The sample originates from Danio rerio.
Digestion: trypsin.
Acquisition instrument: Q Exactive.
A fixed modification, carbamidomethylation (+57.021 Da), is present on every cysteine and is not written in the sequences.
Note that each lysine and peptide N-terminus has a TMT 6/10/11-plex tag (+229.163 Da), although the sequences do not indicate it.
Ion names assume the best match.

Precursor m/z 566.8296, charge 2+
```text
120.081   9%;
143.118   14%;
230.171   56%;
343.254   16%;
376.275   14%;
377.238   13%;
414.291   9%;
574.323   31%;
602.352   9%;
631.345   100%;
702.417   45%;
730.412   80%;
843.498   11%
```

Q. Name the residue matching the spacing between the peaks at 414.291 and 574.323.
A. For a gap of 160.032, the match is cysteine (C) with carbamidomethylation, with residue mass 160.031.

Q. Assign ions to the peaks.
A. b1 at 343.254 | b2 at 414.291 | b3 at 574.323 | b4 at 631.345 | b5 at 730.412 | b6 at 843.498 | a5 at 702.417 | tag ion at 230.171

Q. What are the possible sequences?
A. LACGVIGIT
P(correct): 0.99

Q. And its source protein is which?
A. Superoxide dismutase [Cu-Zn] (sod1, O73872), residues 145 to 153.

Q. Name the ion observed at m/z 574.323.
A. The ion b3 gives the peak at m/z 574.323; it corresponds to the first 3 residues (LAC), charge 1+.

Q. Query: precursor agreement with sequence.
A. The calculated m/z is 566.8335, so the error is -6.9 ppm.